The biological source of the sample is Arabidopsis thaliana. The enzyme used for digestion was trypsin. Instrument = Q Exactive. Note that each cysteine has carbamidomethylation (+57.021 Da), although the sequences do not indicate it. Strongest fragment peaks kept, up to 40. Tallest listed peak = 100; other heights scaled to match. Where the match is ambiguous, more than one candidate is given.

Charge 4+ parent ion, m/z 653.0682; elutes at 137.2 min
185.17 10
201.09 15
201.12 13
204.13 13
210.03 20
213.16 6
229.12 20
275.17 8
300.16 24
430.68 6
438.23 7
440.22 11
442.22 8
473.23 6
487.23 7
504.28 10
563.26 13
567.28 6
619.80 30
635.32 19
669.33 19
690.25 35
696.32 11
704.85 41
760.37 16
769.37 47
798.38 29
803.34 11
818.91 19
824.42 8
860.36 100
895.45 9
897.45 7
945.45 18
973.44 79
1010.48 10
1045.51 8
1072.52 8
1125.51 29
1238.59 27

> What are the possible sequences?
  CREEDLGLVEAVLDDAKEEYAGK, 99%

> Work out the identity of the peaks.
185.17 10 LV-CO internal
201.09 15 EA internal
201.12 13 DL-CO internal
204.13 13 y2
210.03 20 ?
213.16 6 LV internal
229.12 20 DL internal
275.17 8 y3
300.16 24 VEA internal
430.68 6 b7^2
438.23 7 y4
440.22 11 ?
442.22 8 ?
473.23 6 ?
487.23 7 b8^2
504.28 10 ?
563.26 13 y10^2
567.28 6 y5
619.80 30 y11^2
635.32 19 ?
669.33 19 y12^2
690.25 35 b5
696.32 11 y6
704.85 41 y13^2
760.37 16 y14-H2O^2
769.37 47 y14^2
798.38 29 ?
803.34 11 b6
818.91 19 y15^2
824.42 8 y7
860.36 100 b7
895.45 9 y8
897.45 7 ?
945.45 18 a8
973.44 79 b8
1010.48 10 y9
1045.51 8 ?
1072.52 8 b9
1125.51 29 y10
1238.59 27 y11